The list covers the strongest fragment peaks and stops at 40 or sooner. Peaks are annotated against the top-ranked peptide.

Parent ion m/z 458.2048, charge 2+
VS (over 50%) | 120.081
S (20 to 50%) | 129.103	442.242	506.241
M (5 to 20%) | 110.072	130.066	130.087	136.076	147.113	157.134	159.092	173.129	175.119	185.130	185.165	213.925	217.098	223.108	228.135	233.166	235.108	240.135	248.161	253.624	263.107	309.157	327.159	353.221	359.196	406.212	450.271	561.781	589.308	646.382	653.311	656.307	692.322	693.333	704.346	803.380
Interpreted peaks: 175.12 = y1 +R, 506.24 = y4 +PSM(ox), 253.62 = y4^2, 653.31 = y5 +F, 327.16 = y5^2, 263.11 = b2 +FD, 442.24 = y4-CH4SO, 589.31 = y5-CH4SO, 235.11 = a2, 120.08 = imm(F)
Proposed sequence: FDFPSM(ox)R
Estimated probability: 85%
Modifications: oxidation on M6 | Share of listed intensity explained: 44% | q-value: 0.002 | Source protein: Lactoylglutathione lyase (glo1, Q6P696) | Location: 56-62 | Species: Danio rerio | Measured neutral mass: 914.395 Da | Residues whose order the peaks leave open: F1-D2, P4-M6

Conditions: This one is from Danio rerio. The sample: material: gastrointestinal tract. Cleaved with trypsin. The mass spectrometer used was Q Exactive HF, with HCD as the fragmentation method.